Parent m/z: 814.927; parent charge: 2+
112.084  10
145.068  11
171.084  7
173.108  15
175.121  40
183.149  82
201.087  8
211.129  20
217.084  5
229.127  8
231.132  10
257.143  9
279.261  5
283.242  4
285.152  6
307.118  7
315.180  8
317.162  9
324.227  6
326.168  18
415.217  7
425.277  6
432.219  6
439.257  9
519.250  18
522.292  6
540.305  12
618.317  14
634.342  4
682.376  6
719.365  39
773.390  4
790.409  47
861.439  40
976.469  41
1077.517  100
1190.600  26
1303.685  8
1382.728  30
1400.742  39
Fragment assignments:
| m/z | ion |
|---|---|
| 175.121 | y1 +R |
| 432.219 | y4 +GAE |
| 519.250 | y5 +S |
| 618.317 | y6 +V |
| 719.365 | y7 +T |
| 790.409 | y8 +A |
| 861.439 | y9 +A |
| 976.469 | y10 +D |
| 1077.517 | y11 +T |
| 1190.600 | y12 +L |
| 1303.685 | y13 +L |
| 1400.742 | y14 +P |
| 326.168 | b3 +[+42.0106]-SVP |
| 439.257 | b4 +L |
| 773.390 | y8-NH3 |
| 1382.728 | y14-H2O |
| 201.087 | internal-AE |
| 217.084 | internal-TD |
| 324.227 | internal-PLL |
| 425.277 | internal-PLLT |
| 540.305 | internal-PLLTD |
Assignment: [+42.0106]-SVPLLTDAATVSGAER
ID confidence: 0.99
Modifications: acetylation on the N-terminus
Formula: C69H117N19O26
Calculated mass: 1627.8417 Da
Intensity explained: 69%
Backbone bonds with an ion: 12 of 15
Neutral mass: 1627.839 Da
Stretches of unproven order: S1-V2, G13-E15

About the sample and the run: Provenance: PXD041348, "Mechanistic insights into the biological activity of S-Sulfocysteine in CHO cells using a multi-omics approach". Sampled organism(s): Cricetulus griseus. Experimental condition: run type: fraction series; strain: CHO-K1 GS; material: cells; extract: tryptic peptides, high pH reversed-phase fraction; fraction: fraction 1. Enzymatic digestion was performed using trypsin. The mass spectrometer was timsTOF Pro.